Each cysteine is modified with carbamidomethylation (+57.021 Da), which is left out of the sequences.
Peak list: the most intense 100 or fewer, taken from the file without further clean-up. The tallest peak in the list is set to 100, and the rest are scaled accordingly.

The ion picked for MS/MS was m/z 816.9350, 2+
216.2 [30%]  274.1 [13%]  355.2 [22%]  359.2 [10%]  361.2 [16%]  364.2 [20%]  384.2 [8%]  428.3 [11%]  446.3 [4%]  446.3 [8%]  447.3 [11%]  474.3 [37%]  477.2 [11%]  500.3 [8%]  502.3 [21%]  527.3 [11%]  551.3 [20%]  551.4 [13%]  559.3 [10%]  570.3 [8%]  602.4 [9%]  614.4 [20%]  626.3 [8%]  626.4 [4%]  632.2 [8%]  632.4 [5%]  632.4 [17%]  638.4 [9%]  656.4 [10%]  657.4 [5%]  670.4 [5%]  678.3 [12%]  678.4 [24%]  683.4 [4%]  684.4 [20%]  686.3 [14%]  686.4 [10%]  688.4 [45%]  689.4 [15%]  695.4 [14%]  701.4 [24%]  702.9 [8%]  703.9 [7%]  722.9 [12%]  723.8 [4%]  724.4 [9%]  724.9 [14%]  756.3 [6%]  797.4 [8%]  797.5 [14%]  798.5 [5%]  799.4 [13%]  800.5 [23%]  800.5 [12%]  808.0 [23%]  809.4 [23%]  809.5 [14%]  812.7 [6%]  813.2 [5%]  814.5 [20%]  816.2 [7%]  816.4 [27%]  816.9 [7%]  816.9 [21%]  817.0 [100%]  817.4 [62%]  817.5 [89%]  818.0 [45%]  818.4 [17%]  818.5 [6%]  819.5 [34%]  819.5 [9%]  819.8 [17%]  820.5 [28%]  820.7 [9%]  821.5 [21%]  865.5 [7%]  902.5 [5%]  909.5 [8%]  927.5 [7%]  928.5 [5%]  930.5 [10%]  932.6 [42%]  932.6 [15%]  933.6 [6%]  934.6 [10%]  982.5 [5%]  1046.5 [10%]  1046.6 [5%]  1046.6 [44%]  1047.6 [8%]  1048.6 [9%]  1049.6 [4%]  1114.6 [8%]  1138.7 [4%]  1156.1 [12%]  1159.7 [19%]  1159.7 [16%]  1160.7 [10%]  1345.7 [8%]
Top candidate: STGDILNLMSVDVLR
Assignment confidence: 99%
Next best: nothing close
Modifications: none
Chemical formula: C69H121N19O24S
Calculated mass: 1631.8553 Da
Explained intensity: 27%
Cleavages seen: 9 of 14
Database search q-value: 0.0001
Protein match: Bile pigment transporter 1 (BPT1, P14772)
Residues: 389-403
Observed mass: 1631.855 Da
Order not shown by the fragments: S1-T2, G3-D4, S10-V11, D12-V13, L14-R15
Fragment ions:
  361.2 b4
  446.3 a5
  474.3 b5
  502.3 y4
  559.3 a6
  670.4 y6-18
  683.4 b7-18
  688.4 y6
  689.4 y6 isotope
  701.4 b7
  722.9 y13^2
  797.4 b8-17
  808.0 parent-18^2
  814.5 b8
  819.5 y7
  927.5 b9-18
  932.6 y8
  1046.6 y9
  1047.6 y9 isotope
  1114.6 b11-17
  1159.7 y10
  1345.7 b13

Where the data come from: The origin of the sample is Saccharomyces cerevisiae. Sample details: strain: BY4741; material: isolated vacuoles; genotype: vps35 deletion; time: stationary phase. Digestion was done with trypsin. Fragment masses are of low resolution, good to about 0.5 m/z.